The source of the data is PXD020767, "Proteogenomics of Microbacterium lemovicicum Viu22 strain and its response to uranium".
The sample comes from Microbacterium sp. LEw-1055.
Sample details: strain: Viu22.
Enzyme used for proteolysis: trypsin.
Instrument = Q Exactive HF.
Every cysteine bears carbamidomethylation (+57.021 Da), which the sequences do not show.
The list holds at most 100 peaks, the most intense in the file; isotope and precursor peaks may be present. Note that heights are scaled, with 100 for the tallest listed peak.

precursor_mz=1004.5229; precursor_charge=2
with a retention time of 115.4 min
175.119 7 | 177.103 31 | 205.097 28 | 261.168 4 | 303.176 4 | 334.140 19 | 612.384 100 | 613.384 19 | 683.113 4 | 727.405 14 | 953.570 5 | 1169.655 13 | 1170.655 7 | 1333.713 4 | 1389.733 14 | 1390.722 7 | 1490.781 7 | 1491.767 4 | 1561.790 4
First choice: GFELATGYSELIDPVIQR
Chance of being right: 0.99
Competing matches: none in contention
PTMs: none; Elemental formula: C91H142N22O29; Calculated monoisotopic mass: 2007.0313 Da; Share of listed intensity explained: 92%; Backbone bonds with an ion: 11 of 17; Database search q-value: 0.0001
Fragment annotation:
- y1, 175.119
- y2, 303.176
- y5, 612.384
- y6, 727.405
- y8, 953.570
- y10, 1169.655
- y12, 1389.733
- y13, 1490.781
- y14, 1561.790
- b2, 205.097
- b3, 334.140
- a2, 177.103
- y5 isotope, 613.384
- y10 isotope, 1170.655